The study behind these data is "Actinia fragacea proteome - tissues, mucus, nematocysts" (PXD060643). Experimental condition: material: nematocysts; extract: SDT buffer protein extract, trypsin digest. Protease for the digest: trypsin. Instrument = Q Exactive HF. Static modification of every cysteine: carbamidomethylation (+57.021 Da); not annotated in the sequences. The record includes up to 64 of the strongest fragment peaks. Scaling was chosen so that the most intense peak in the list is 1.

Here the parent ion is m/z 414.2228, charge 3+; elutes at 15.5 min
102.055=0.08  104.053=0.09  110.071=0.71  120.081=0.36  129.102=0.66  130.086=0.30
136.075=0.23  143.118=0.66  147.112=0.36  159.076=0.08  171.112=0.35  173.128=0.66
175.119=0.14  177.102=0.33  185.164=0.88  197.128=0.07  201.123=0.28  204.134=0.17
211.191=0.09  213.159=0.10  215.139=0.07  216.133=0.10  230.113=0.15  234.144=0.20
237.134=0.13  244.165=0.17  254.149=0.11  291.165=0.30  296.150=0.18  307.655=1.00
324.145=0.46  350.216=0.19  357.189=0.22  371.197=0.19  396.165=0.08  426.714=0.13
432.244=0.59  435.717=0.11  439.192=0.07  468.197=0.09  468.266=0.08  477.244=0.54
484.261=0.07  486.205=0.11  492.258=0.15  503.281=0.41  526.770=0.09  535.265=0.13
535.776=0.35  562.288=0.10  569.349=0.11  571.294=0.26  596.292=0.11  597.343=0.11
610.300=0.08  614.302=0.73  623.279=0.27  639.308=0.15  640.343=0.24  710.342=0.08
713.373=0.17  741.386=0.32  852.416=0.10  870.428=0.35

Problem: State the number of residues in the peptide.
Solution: 12 residues long.

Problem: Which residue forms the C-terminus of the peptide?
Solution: K, lysine.

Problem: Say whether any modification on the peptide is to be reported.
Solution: Negative.

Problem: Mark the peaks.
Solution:
147.11 y1 +K
234.14 y2 +S
432.24 y4 +PT
503.28 y5 +A
640.34 y6 +H
741.39 y7 +T
371.20 y7(2+)
870.43 y8 +E
435.72 y8(2+)
492.26 y9(2+) +L
535.78 y10(2+) +S
571.29 y11(2+) +A
171.11 b2 +VA
129.10 y1-H2O
130.09 y1-NH3
216.13 y2-H2O
852.42 y8-H2O
426.71 y8-H2O(2+)
526.77 y10-H2O(2+)
562.29 y11-H2O(2+)
143.12 a2
439.19 internal ETHA
102.06 imm E
110.07 imm H

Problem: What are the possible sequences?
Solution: {"VASLETHAPTSK": 0.99}

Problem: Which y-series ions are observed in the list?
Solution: y1, y2, y4, y5, y6, y7, y8, y9, y10 and y11.